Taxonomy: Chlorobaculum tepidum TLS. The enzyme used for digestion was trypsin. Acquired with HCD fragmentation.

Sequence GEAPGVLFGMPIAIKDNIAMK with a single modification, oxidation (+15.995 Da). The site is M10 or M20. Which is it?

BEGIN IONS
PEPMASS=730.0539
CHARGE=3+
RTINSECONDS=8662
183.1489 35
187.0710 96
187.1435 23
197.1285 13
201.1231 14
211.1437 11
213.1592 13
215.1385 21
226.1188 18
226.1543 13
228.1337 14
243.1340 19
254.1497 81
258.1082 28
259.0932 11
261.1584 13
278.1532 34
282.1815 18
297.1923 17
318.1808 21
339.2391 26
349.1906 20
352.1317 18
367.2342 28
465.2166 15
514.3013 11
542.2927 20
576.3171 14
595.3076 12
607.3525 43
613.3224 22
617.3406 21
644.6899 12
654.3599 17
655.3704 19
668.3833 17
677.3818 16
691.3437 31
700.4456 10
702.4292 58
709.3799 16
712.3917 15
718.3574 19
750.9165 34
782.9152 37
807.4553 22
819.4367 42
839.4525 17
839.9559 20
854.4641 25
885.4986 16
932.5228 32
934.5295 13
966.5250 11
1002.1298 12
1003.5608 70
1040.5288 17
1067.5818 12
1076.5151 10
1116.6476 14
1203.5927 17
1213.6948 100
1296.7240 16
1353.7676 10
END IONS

The location is M10: GEAPGVLFGM[Oxidation]PIAIKDNIAMK. y11^2 at 607.3525, y9 at 1003.5608 and y11 at 1213.6948 can be explained by M10 but not by M20.

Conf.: 99%
Peak identities:
- 278.15: y2
- 349.19: y3
- 576.32: y5
- 691.34: y6
- 819.44: y7
- 932.52: y8
- 1003.56: y9
- 1116.65: y10
- 1213.69: y11
- 607.35: y11^2
- 709.38: y13^2
- 782.92: y14^2
- 839.45: y15^2
- 187.07: b2
- 258.11: b3
- 677.38: y13-CH4SO^2
- 750.92: y14-CH4SO^2
- 807.46: y15-CH4SO^2
- 226.12: internal APG
- 254.15: internal PGV
- 282.18: internal PIA
- 318.18: internal LFG
- 352.13: internal FGM[Oxidation]
- 367.23: internal PGVL
- 465.22: internal LFGM[Oxidation]
- 514.30: internal PGVLF
- 839.96: y15^2 M+1